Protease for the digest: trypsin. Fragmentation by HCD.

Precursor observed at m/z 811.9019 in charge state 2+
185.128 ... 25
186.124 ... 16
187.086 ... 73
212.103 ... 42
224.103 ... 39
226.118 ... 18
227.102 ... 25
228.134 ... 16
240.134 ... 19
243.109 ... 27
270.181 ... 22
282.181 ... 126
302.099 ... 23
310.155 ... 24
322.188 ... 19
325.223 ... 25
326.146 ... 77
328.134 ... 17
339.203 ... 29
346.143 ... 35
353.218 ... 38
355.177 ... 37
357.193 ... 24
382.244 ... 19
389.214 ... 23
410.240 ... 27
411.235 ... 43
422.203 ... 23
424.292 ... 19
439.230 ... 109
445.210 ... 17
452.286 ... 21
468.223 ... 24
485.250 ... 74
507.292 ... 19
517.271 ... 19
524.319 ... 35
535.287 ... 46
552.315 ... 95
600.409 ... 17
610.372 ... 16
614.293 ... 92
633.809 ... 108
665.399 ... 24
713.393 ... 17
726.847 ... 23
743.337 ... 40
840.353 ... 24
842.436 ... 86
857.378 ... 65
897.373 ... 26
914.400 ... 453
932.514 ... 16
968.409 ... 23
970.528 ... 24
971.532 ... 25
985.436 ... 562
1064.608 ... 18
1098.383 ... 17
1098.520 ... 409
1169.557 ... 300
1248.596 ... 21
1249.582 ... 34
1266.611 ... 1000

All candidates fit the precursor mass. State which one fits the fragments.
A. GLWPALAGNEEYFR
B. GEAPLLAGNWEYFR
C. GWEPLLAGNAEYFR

The answer is GLWPALAGNEEYFR, option A. Matched b and y ions by option: 13 for A, 4 for B and 3 for C.

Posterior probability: 0.99
Fragment matches: {"y2": 322.188, "y3": 485.250, "y4": 614.293, "y5": 743.337, "y6": 857.378, "y7": 914.400, "y8": 985.436, "y9": 1098.520, "y10": 1169.557, "y11": 1266.611, "y11^2": 633.809, "y12^2": 726.847, "b3": 357.193, "y3-NH3": 468.223, "y6-NH3": 840.353, "y7-NH3": 897.373, "y8-NH3": 968.409, "y11-H2O": 1248.596, "y11-NH3": 1249.582, "internal AL": 185.128, "internal AGN": 243.109, "internal PAL": 282.181, "internal PALA": 353.218, "internal WPA": 355.177, "internal PALAG": 410.240}
Another precursor seems to contribute: VGLIDADLYGPSIPTM[Oxidation]VGLQNVKPEVQNQK/4 at m/z 810.68, with b3 270.181, y3 389.214, y4 517.271, y7 842.436, y8 970.528